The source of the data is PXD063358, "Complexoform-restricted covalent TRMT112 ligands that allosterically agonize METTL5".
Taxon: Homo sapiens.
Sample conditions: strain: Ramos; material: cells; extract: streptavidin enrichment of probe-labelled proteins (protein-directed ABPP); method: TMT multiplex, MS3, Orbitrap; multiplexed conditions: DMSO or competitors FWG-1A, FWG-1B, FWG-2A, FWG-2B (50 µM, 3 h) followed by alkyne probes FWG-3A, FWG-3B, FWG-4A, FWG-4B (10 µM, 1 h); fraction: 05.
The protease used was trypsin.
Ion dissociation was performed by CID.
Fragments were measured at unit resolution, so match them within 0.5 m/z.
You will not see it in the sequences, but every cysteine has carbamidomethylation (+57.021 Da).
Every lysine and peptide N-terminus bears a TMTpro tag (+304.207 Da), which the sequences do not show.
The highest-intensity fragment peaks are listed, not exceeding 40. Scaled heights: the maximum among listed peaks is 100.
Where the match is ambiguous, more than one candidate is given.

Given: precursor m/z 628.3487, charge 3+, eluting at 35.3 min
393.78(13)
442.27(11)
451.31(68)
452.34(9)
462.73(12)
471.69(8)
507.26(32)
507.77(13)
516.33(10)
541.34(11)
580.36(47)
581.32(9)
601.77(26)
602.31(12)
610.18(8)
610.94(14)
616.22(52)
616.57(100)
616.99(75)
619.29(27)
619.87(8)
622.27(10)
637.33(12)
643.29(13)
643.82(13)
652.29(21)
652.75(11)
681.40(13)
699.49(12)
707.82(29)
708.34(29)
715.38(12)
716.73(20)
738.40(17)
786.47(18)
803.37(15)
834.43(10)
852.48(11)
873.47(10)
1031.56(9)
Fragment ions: {"y1 +K": 451.31, "y2 +E": 580.36, "y3 +T": 681.40, "y4 +G": 738.40, "y5 +N": 852.48, "y6++ +A": 462.73, "b3 +EAP": 602.31, "b4 +L": 715.38, "b5 +A": 786.47, "b6 +S": 873.47, "b8 +SA": 1031.56, "b8++": 516.33, "b10++ +NG": 601.77, "b11++ +T": 652.29, "y5-H2O": 834.43, "b8-H2O++": 507.26, "b11-H2O++": 643.29, "b12-H2O++": 707.82, "y1 isotope": 452.34, "y2 isotope": 581.32}
Matches:
1. EAPLASSANGTEK (very high)
Mods: only the fixed ones
Precursor mass error: -2.7 ppm
Matched intensity: 46%
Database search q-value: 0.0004
Source protein: Solute carrier family 25 member 33 (SLC25A33, Q9BSK2)
Residues: 216-228
Residues whose order the peaks leave open: E1-P3